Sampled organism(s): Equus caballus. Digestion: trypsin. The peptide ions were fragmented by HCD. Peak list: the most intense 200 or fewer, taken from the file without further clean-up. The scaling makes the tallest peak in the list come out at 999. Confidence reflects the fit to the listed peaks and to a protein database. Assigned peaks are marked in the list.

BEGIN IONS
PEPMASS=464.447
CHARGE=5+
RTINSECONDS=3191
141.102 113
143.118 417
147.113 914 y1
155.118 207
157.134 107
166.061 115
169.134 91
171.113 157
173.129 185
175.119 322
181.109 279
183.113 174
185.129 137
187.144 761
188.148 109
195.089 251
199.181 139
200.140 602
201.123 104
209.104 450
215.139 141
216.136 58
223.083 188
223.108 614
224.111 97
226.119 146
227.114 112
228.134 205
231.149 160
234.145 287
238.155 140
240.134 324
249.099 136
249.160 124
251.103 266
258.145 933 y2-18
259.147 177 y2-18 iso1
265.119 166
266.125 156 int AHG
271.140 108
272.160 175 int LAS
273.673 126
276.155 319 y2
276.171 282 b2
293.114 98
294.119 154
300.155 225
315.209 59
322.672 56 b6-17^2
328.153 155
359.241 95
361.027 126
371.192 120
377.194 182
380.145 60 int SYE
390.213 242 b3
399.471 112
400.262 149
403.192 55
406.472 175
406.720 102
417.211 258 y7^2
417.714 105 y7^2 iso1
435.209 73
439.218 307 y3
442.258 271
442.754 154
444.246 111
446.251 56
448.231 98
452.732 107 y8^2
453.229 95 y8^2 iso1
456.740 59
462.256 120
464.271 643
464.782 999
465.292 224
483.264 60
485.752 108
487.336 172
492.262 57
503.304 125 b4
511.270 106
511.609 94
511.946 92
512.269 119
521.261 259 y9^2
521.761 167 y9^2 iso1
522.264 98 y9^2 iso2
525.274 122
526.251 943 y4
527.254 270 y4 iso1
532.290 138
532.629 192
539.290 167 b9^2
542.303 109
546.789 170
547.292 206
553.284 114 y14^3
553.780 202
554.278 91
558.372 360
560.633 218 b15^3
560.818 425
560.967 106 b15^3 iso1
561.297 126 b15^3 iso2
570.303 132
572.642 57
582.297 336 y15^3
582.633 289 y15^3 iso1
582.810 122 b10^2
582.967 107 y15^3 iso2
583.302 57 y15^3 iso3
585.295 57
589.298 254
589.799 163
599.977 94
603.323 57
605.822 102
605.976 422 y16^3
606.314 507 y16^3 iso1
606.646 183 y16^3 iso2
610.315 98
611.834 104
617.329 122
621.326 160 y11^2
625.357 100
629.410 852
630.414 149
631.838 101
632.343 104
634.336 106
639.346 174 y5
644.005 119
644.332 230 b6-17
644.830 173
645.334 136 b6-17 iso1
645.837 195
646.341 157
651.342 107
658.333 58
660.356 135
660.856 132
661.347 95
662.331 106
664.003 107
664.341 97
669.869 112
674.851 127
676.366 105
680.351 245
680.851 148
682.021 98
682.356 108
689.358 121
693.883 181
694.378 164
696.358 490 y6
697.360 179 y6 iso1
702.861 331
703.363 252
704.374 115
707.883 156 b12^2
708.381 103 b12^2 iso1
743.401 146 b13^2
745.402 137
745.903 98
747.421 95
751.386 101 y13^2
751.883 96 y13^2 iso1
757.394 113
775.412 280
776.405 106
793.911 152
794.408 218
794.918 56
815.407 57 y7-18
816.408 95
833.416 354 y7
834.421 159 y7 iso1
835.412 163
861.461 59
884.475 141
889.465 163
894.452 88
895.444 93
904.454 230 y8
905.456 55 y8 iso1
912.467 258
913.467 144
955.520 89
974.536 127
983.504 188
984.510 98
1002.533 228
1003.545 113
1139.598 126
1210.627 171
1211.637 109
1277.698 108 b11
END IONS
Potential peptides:
1) FKNLASRPYSLHAHGLSYEK	99%
Chemical formula: C106H160N30O29
Calculated mass: 2317.1967 Da
Organism: Equus caballus
Residues the ladder does not order: F1-K2, P8-Y9